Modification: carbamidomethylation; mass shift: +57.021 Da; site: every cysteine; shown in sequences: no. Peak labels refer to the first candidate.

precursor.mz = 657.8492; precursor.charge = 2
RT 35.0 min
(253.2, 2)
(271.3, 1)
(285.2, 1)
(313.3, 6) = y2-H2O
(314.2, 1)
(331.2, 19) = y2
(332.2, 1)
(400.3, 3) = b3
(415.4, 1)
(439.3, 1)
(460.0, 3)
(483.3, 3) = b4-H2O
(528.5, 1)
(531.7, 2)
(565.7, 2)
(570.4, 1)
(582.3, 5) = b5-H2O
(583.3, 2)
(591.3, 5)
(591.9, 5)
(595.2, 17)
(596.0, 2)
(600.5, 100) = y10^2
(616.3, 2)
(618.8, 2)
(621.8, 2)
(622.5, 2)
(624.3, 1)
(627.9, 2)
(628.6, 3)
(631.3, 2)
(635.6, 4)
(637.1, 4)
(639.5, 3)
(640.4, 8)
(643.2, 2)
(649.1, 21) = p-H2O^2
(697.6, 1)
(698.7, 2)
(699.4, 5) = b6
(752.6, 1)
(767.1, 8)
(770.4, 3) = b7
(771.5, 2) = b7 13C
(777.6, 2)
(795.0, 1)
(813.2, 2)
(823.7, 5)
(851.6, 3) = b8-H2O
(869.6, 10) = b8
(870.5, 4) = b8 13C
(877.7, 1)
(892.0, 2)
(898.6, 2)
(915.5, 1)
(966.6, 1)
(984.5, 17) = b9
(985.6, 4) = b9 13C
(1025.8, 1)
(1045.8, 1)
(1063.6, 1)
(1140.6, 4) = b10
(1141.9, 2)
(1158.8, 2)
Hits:
1. DHFTVVAVDRR 0.99
Molecular formula: C57H91N19O17; Monoisotopic mass: 1313.6840 Da; Explained intensity: 62%; Precursor neutral mass: 1313.684 Da; Residues whose order the peaks leave open: H2-F3, T4-V6

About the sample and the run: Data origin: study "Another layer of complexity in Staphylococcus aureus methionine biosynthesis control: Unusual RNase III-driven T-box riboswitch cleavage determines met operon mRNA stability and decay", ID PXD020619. Sample from Staphylococcus aureus subsp. aureus str. Newman. Sample details: strain: Newman; material: cells; medium: chemically defined medium without methionine; treatment: methionine addition after methionine deprivation; dose: 10 mM methionine; time: 240 min after methionine addition; method: Orbitrap Elite, label-free. enzyme=trypsin. The technique used to fragment the peptides was CID. MS2 resolution: low (0.5 m/z tolerance).